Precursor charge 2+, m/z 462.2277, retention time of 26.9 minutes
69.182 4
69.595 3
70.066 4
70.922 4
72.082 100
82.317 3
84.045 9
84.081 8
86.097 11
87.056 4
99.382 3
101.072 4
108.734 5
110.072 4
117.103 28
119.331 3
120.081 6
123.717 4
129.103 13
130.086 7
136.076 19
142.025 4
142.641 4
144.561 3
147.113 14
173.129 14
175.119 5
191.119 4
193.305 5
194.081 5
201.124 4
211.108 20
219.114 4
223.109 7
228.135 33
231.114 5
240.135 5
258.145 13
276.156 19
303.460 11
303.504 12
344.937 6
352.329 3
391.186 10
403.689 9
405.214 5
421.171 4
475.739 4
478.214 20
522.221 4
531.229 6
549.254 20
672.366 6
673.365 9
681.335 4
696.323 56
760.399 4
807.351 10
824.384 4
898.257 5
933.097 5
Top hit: VQFASDEK 0.99
Calculated monoisotopic mass: 922.4396 Da
Mass error: +1.3 ppm
Intensity explained: 61%
Bonds covered: 7 of 7
From protein: Ubiquitin conjugation factor E4 B (Ube4B, Q9VK44)
Protein positions: 586-593
Neutral mass: 922.441 Da
Order taken from the database: none
Fragment matches: 72.082 (imm V) | 84.045 (imm E-H2O) | 84.081 (imm K-NH3) | 101.072 (imm Q) | 120.081 (imm F) | 129.103 (y1-H2O) | 130.086 (y1-NH3) | 147.113 (y1) | 191.119 (internal-FA-CO) | 211.108 (b2-NH3) | 219.114 (internal-FA) | 228.135 (b2) | 258.145 (y2-H2O) | 276.156 (y2) | 391.186 (y3) | 403.689 (y7-H2O²⁺) | 421.171 (internal-FASD) | 478.214 (y4) | 549.254 (y5) | 696.323 (y6) | 807.351 (y7-NH3) | 824.384 (y7)

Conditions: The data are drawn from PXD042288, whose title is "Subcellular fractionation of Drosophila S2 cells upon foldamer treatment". Origin (species): Drosophila melanogaster. Sample conditions: material: cultured cells; medium: Schneider's Drosophila medium; time: 48 h. The proteins had been digested by trypsin. Measured on Q Exactive HF (HCD).